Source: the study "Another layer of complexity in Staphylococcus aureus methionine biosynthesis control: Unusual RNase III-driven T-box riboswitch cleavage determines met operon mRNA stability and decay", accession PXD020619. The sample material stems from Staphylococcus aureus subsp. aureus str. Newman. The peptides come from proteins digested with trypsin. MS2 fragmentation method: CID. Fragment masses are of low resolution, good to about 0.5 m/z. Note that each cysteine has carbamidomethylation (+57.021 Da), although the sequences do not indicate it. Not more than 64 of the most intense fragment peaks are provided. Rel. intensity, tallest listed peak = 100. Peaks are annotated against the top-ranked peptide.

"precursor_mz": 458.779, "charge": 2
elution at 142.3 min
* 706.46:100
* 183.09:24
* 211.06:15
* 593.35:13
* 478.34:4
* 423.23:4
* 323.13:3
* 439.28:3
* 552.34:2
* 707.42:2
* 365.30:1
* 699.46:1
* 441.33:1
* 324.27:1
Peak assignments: y3 at 365.30, y4 at 478.34, y5 at 593.35, y6 at 706.46, b2 at 211.06, b4 at 439.28, b5 at 552.34, b6 at 699.46, a2 at 183.09, y6 13C at 707.42
Interpretation: (+26)-AIIDIFAK [55%]